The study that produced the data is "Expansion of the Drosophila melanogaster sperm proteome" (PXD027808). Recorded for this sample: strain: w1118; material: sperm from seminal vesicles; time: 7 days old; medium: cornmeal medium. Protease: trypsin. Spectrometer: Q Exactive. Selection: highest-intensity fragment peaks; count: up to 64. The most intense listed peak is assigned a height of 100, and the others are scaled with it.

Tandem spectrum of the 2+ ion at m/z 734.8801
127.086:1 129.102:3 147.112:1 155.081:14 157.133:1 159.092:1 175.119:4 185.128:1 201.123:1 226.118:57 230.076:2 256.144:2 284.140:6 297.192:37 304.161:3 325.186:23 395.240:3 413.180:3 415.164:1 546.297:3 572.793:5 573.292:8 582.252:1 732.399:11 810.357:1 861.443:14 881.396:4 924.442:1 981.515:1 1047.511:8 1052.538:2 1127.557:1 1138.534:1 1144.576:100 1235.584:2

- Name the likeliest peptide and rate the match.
  1. PGAVPWESVSANVR, very high

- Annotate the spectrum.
  a2 (127.086), b2 (155.081), Imm-W (159.092), y1 (175.119), b3 (226.118), int. PW-28 (256.144), int. PW (284.140), a4 (297.192), b4 (325.186), int. PWE (413.180), y5 (546.297), y10(2+) (572.793), y7 (732.399), y8 (861.443), y9 (1047.511), y10-17 (1127.557), y10 (1144.576)

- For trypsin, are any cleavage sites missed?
  The peptide contains none.

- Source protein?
  GH12158p (anon-WO0140519.42, Q9VFT7), residues 384 to 397.

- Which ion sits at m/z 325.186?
  m/z 325.186 is labelled b4, which refers to the first 4 residues (PGAV), charge 1+.